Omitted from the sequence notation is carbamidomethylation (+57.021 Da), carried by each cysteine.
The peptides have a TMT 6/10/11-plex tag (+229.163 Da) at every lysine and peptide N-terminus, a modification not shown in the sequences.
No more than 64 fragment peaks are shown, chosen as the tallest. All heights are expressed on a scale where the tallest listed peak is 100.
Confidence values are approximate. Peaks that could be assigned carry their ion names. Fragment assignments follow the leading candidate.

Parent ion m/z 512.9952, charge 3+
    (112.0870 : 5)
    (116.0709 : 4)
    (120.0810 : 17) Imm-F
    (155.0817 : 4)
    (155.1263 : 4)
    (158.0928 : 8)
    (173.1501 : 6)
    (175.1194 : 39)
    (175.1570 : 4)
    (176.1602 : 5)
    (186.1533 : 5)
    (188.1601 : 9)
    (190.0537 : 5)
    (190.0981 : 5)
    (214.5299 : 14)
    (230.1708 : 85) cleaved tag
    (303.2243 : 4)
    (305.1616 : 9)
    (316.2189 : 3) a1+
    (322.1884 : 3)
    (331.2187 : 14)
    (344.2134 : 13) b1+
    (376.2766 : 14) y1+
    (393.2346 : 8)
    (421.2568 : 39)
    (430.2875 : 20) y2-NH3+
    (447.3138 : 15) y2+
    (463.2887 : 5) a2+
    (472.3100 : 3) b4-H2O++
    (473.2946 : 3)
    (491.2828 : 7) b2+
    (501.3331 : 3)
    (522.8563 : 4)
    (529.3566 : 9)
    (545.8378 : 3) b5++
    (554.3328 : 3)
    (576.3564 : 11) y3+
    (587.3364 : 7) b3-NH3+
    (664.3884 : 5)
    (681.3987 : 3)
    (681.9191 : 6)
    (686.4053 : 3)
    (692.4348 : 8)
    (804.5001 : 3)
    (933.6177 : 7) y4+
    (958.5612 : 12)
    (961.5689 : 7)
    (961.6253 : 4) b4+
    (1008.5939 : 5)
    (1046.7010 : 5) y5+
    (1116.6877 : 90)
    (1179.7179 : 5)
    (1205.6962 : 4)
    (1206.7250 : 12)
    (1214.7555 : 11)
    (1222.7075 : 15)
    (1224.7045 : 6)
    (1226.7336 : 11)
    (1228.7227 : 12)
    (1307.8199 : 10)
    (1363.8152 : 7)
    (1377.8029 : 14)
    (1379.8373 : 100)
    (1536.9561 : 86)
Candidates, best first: {"NFLKEAK": 0.99}
Mods: only the fixed ones
Theoretical neutral mass: 1535.9644 Da
Intensity explained: 25%
Residues whose order the peaks leave open: none

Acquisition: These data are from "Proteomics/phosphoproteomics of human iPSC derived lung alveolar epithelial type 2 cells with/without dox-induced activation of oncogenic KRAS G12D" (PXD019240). Sample from Homo sapiens. Experimental condition: strain: iPSC line with NKX2-1 GFP and SFTPC tdTomato reporters; material: iPSC-derived alveolar epithelial type 2 cells; genotype: doxycycline-inducible KRAS G12D in AAVS1; extract: whole proteome; tmt mix: doxycycline vs vehicle. The peptides come from proteins digested with trypsin. Data were collected on Q Exactive HF-X. These are deconvoluted peaks, so an ion of higher charge, the precursor included, can appear at its 1+ m/z.